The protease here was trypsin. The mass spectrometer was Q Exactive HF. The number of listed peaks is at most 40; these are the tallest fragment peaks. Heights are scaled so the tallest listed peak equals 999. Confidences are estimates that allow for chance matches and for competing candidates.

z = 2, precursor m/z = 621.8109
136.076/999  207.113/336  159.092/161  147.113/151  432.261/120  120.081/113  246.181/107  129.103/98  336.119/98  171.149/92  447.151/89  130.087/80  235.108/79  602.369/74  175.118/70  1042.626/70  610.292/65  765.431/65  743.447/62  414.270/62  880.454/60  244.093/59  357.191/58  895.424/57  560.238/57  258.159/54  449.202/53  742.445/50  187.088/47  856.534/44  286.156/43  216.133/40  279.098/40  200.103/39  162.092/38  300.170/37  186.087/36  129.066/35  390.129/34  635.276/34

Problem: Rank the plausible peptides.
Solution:
* YAQDYGLWVK | 0.99

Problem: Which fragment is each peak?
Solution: y1-H2O at 129.103, y1-NH3 at 130.087, Y immonium at 136.076, y1 at 147.113, W immonium at 159.092, internal AQ at 200.103, a2 at 207.113, b2 at 235.108, internal QD at 244.093, y2 at 246.181, internal WV-CO at 258.159, internal DY at 279.098, internal WV at 286.156, internal LW at 300.170, internal DYG at 336.119, internal GLW at 357.191, y3 at 432.261, internal DYGL at 449.202, y5 at 602.369, y6 at 765.431, y7 at 880.454